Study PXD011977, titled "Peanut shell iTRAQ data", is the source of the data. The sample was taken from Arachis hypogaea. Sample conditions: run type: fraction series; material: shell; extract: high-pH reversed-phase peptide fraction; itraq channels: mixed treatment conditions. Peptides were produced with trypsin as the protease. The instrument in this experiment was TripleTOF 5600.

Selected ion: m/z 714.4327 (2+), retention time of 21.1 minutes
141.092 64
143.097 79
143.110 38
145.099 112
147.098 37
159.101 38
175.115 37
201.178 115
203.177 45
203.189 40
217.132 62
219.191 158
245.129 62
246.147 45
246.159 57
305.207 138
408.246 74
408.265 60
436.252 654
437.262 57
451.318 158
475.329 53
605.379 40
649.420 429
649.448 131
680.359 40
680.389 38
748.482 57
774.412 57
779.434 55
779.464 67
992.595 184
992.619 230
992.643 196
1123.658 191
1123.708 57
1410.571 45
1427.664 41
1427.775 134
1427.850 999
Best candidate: (itraq8)-MPFVPTK(itraq8)
Estimated probability: 0.85
Modified residues: an iTRAQ 8-plex tag on the N-terminus and an iTRAQ 8-plex tag on K7 | Molecular formula: C53[13C]14H110N14[15N]2O15S | Theoretical neutral mass: 1426.8468 Da | Precursor error: +2.9 ppm | Share of listed intensity explained: 51% | Bonds covered: 4 of 6 | Residues whose order the peaks leave open: P2-F3, P5-T6
Peak identities: 408.265 = a(1), 436.252 = b(1), 451.318 = y(1), 649.420 = y(3), 748.482 = y(4), 779.434 = b(4), 992.619 = y(6), 1427.850 = precursor